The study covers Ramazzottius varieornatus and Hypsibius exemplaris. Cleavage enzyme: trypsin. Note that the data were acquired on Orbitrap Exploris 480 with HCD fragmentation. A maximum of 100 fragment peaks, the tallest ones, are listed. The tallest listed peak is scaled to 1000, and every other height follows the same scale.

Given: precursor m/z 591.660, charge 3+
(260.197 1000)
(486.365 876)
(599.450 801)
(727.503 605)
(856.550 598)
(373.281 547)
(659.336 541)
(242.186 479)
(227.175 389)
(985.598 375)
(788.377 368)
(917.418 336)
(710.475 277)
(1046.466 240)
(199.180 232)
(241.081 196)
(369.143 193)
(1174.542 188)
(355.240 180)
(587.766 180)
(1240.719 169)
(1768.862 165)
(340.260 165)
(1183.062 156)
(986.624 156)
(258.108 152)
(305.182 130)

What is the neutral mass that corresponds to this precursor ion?
The neutral mass is 1771.958 Da, from (m/z − 1.00728) × 3.

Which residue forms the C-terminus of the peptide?
Residue: lysine (K).

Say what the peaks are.
y2 +LK (260.197), y3 +I (373.281), y4 +L (486.365), y5 +I (599.450), y6 +Q (727.503), y7 +E (856.550), y8 +E (985.598), b2 +LK (242.186), b6 (659.336), b7 +E (788.377), b8 +E (917.418), b9 +E (1046.466), b10^2 +Q (587.766), y6-17 (710.475), internal-IL-28 (199.180), internal-IL (227.175), internal-EQ (258.108), internal-ILI (340.260)

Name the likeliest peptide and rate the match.
LKSSQDEEEQILILK [firm]

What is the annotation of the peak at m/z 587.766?
Assignment for m/z 587.766: b10^2, i.e. the first 10 residues (LKSSQDEEEQ), charge 2+.

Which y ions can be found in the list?
y2, y3, y4, y5, y6, y7 and y8.

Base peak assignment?
The peak at m/z 260.197 is assigned to y2, which represents the last 2 residues (LK), charge 1+.

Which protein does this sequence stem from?
Vitellogenin (RvY_01318-1, A0A1D1UN12, Ramazzottius varieornatus), residues 594 to 608.